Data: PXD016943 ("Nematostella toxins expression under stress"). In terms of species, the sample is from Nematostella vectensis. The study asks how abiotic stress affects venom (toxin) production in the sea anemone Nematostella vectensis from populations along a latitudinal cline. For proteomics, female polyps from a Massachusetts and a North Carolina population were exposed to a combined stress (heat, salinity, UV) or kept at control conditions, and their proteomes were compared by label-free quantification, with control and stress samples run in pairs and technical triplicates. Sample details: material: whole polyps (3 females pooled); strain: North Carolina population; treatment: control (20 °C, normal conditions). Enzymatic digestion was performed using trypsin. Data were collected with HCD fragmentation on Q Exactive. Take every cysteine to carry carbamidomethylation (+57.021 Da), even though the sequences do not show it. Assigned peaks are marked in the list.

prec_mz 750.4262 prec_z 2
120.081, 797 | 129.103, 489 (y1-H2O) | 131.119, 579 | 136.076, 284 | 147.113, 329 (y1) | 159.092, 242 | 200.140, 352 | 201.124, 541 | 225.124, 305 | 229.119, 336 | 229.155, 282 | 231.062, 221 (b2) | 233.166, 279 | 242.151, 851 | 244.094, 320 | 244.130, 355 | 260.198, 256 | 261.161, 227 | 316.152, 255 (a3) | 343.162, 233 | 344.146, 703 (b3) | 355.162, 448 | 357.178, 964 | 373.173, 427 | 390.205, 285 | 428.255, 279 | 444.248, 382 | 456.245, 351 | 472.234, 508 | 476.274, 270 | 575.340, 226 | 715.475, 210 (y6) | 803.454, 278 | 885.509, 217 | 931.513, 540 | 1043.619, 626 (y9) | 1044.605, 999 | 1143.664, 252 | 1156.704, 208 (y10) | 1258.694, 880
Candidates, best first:
1) DDLLNDVVELVKK [0.90]
Chemical formula: C66H114N16O23
Calculated mass: 1498.8243 Da
Precursor error: +9.0 ppm
Share of listed intensity explained: 18%
Cleavages seen: 5 of 12
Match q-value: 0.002
Taxon: Nematostella vectensis
Observed mass: 1498.838 Da